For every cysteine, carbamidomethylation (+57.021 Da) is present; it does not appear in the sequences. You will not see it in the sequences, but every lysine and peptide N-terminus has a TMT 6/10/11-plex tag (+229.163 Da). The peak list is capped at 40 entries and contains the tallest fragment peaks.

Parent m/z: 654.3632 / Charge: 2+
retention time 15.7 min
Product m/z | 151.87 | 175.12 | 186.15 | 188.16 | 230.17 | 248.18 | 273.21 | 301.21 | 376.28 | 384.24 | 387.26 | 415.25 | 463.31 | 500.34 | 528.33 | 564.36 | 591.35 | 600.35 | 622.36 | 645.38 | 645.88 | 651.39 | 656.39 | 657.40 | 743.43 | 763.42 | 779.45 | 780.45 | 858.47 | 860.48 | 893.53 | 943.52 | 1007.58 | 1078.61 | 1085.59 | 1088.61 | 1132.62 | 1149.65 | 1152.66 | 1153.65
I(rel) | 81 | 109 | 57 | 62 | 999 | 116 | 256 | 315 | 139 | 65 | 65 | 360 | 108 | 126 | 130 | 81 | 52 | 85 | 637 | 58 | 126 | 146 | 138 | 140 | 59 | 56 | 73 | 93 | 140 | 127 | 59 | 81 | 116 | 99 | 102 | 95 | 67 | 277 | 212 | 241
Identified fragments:
y_1: 175.12
y_5: 591.35
y_8: 860.48
b_1: 301.21
y_9-CH4SO: 943.52
b_2-CH4SO: 384.24
a_1: 273.21
parent-CH4SO^2: 622.36
cleaved tag: 230.17
Interpretation: AM[+15.9949]PATTTLTR (0.90)
Chemical formula: C52[13C]4H99N14[15N]O18S
Theoretical neutral mass: 1306.7118 Da
Mass error: +0.1 ppm
Cleavages seen: 4 of 9
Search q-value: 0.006
Species: Rattus norvegicus
Neutral mass: 1306.712 Da
Likely interfering peptide: ANLQSTSK (2+, m/z 653.89): y_1 376.28, b_2 415.25, y_2 463.31, b_3 528.33, y_3 564.36, y_4 651.39, b_4 656.39, b_5 743.43, y_5 779.45

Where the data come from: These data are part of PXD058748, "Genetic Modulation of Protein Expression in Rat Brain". Sample: Rattus norvegicus. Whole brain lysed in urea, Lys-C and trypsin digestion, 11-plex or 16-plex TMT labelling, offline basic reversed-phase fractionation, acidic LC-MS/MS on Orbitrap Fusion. Conditions of this sample: material: whole brain. The digesting enzyme was trypsin. The spectra come from Orbitrap Fusion, and fragmentation was by HCD.